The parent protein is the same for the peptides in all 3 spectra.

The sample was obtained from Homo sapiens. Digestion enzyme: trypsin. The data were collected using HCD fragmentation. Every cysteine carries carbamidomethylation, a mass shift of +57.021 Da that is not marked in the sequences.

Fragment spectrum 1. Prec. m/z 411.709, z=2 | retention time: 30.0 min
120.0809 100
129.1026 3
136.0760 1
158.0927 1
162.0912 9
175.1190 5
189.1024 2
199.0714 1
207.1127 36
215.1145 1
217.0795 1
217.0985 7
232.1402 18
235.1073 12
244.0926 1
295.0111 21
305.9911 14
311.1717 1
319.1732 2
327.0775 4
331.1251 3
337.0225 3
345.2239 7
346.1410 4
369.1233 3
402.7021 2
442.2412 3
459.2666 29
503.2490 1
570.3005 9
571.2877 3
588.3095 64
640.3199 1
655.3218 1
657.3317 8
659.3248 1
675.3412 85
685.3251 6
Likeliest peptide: FSQ(+0.98)NIGR [secure]
Peaks accounted for: 120.08 -> F immonium; 158.09 -> y1-NH3; 175.12 -> y1; 199.07 -> SQ(+0.98)-H2O internal; 207.11 -> a2; 215.11 -> y2-NH3; 217.08 -> SQ(+0.98) internal; 217.10 -> b2-H2O; 232.14 -> y2; 235.11 -> b2; 244.09 -> Q(+0.98)N internal; 331.13 -> SQ(+0.98)N internal; 345.22 -> y3; 346.14 -> b3-H2O; 402.70 -> precursor-H2O 2+; 442.24 -> y4-NH3; 459.27 -> y4; 571.29 -> y5-NH3; 588.31 -> y5; 657.33 -> y6-H2O; 675.34 -> y6

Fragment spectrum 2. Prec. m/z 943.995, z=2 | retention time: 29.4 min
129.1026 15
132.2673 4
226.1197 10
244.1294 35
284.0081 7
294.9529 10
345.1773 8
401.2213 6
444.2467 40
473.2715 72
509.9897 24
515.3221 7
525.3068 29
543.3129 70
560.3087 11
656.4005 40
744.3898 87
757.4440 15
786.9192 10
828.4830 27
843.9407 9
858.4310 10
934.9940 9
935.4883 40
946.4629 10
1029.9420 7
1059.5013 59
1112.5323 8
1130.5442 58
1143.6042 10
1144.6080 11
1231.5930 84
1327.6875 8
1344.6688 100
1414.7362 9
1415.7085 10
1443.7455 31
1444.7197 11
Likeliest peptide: VTDKVLTANSNPSSPSAAK [secure]
Peaks accounted for: 129.10 -> y1-H2O; 244.13 -> DK internal; 345.18 -> TDK internal; 444.25 -> b4; 473.27 -> y5; 515.32 -> a5; 525.31 -> b5-H2O; 543.31 -> b5; 560.31 -> y6; 656.40 -> b6; 744.39 -> y8; 757.44 -> b7; 828.48 -> b8; 843.94 -> y17 2+; 858.43 -> y9; 934.99 -> precursor-H2O 2+; 935.49 -> precursor-NH3 2+; 1059.50 -> y11; 1112.53 -> y12-H2O; 1130.54 -> y12; 1143.60 -> b11; 1144.61 -> b11 13C; 1231.59 -> y13; 1327.69 -> b13; 1344.67 -> y14; 1414.74 -> b14; 1443.75 -> y15

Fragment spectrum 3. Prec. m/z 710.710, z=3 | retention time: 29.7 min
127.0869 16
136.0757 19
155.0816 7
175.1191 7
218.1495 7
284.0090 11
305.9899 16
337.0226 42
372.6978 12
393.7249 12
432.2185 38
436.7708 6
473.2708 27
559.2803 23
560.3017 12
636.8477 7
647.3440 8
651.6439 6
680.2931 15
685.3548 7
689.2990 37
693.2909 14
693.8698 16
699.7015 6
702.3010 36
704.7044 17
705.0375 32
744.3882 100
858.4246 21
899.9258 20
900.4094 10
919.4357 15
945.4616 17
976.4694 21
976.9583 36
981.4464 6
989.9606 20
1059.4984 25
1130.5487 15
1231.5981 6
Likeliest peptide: SRVTDKVLTANSNPSSPSAAK [secure]
Peaks accounted for: 218.15 -> y2; 372.70 -> y8 2+; 393.72 -> b7 2+; 473.27 -> y5; 559.28 -> b5; 560.30 -> y6; 636.85 -> b12 2+; 685.35 -> b13-NH3 2+; 693.87 -> b13 2+; 704.70 -> precursor-H2O 3+; 705.04 -> precursor-NH3 3+; 744.39 -> y8; 858.42 -> y9; 945.46 -> y10; 1059.50 -> y11; 1130.55 -> y12; 1231.60 -> y13

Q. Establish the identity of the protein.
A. MRG/MORF4L-binding protein (MRGBP, Q9NV56).

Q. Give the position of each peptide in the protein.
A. FSQNIGR (64-70), SRVTDKVLTANSNPSSPSAAK (180-200), VTDKVLTANSNPSSPSAAK (182-200).

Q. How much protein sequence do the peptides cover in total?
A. 14% of the protein: 28 of 204 residues.